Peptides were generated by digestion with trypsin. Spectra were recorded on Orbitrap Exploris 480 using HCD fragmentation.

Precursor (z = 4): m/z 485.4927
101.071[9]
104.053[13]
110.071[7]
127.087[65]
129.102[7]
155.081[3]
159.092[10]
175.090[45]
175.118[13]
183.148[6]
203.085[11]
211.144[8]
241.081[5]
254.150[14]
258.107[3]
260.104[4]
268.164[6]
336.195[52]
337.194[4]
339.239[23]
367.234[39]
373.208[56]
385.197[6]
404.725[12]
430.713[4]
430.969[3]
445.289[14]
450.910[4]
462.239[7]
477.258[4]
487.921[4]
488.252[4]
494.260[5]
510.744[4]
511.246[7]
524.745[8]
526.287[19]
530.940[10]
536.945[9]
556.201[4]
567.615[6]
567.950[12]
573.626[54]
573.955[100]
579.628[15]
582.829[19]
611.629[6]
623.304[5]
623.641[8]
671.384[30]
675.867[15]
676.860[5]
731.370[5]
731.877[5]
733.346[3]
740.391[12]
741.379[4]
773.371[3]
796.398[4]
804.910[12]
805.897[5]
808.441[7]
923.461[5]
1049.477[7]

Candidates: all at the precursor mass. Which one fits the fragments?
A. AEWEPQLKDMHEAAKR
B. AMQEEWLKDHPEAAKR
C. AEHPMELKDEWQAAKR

B, which is AMQEEWLKDHPEAAKR.

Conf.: 99%
Fragment matches:
| m/z | ion |
|---|---|
| 336.195 | y(6)++ |
| 175.090 | a(2) |
| 671.384 | y(6) |
| 582.829 | y(10)++ |
| 526.287 | y(9)++ |
| 675.867 | y(11)++ |
| 579.628 | y(14)+++ |
| 445.289 | y(4) |
| 104.053 | imm. M |
| 175.118 | y(1) |
| 804.910 | y(13)++ |
| 404.725 | y(7)++ |
| 740.391 | y(12)++ |
| 203.085 | b(2) |
| 159.092 | imm. W |
| 101.071 | imm. Q |
| 536.945 | y(13)+++ |
| 623.641 | y(15)+++ isotope |
| 808.441 | y(7) |
| 462.239 | y(8)++ |
| 110.071 | imm. H |
| 923.461 | y(8) |
| 731.877 | y(12)-NH3++ |
| 623.304 | y(15)+++ |
| 450.910 | y(11)+++ |
| 796.398 | y(13)-NH3++ |